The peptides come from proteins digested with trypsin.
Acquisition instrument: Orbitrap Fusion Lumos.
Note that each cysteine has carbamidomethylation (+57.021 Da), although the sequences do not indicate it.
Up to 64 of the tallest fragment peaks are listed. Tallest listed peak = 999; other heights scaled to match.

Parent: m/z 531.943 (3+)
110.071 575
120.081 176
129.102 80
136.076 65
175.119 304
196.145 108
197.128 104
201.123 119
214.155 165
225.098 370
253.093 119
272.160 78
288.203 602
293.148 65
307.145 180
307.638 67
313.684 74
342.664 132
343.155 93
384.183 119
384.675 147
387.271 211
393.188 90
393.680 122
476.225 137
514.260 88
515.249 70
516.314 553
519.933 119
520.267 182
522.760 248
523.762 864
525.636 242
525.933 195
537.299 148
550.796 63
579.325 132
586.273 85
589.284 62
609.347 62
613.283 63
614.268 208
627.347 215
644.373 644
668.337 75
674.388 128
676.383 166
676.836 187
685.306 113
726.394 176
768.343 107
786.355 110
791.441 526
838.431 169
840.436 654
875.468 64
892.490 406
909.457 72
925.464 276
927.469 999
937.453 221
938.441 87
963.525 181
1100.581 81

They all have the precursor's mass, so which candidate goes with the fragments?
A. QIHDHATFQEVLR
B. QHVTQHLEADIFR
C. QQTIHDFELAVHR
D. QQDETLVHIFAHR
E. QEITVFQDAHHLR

A, i.e. QIHDHATFQEVLR. Counting the matched b and y ions gives 11 for A, 2 for B, 1 for C, 2 for D and 2 for E.

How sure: secure
Assignments: immonium H at 110.071; immonium F at 120.081; y1 at 175.119; a2 at 214.155; int HD-CO at 225.098; int HD at 253.093; y2 at 288.203; b5-H2O++ at 307.145; b5-NH3++ at 307.638; y5-H2O++ at 313.684; b6-H2O++ at 342.664; b6-NH3++ at 343.155; y3 at 387.271; b7-H2O++ at 393.188; b7-NH3++ at 393.680; b4-H2O at 476.225; y4 at 516.314; y9++ at 550.796; b5-H2O at 613.283; b5-NH3 at 614.268; y5-NH3 at 627.347; y5 at 644.373; y11++ at 676.836; b6-NH3 at 685.306; b7-NH3 at 786.355; y6 at 791.441; y7-NH3 at 875.468; y7 at 892.490; y8 at 963.525; y9 at 1100.581